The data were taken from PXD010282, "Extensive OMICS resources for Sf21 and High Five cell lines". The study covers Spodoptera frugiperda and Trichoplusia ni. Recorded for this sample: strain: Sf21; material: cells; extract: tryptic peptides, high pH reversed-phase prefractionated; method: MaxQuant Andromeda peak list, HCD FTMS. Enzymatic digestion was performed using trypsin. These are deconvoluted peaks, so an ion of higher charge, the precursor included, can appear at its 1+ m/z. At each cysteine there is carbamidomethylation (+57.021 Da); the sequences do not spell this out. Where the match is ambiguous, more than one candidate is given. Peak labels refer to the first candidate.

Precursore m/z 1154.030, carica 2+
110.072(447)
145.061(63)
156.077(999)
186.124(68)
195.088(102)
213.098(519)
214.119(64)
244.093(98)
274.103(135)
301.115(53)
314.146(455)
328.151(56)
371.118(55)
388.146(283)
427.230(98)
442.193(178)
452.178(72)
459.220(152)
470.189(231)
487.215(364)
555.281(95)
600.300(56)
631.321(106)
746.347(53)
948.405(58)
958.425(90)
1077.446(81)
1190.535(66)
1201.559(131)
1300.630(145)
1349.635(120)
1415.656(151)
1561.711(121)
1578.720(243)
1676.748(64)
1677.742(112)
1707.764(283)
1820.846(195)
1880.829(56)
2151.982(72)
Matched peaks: 156.077 -> y1; 213.098 -> y2; 314.146 -> y3; 427.230 -> y4; 631.321 -> y6; 746.347 -> y7; 958.425 -> y9; 1201.559 -> y11; 1300.630 -> y12; 1415.656 -> y13; 1578.720 -> y14; 1707.764 -> y15; 1820.846 -> y16; 145.061 -> b2; 274.103 -> b3; 388.146 -> b4; 487.215 -> b5; 600.300 -> b6; 1349.635 -> b12; 1561.711 -> b14; 1676.748 -> b15; 1880.829 -> b17; 2151.982 -> b20; 195.088 -> y2-18; 371.118 -> b4-17; 470.189 -> b5-17; 459.220 -> a5; 186.124 -> internal NV-28; 214.119 -> internal NV; 244.093 -> internal EN; 301.115 -> internal GEN; 110.072 -> Imm-H; 1677.742 -> b15 13C
Best candidate: SGENVIEYDVSRPDDGFITGH
ID confidence: secure, 99%
Could also be: -
Modifications: none
Elemental formula: C99H147N27O37
Calculated mass: 2306.0451 Da
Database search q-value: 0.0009
Stretches of unproven order: S1-G2, S11-R12, P13-D14, G16-F17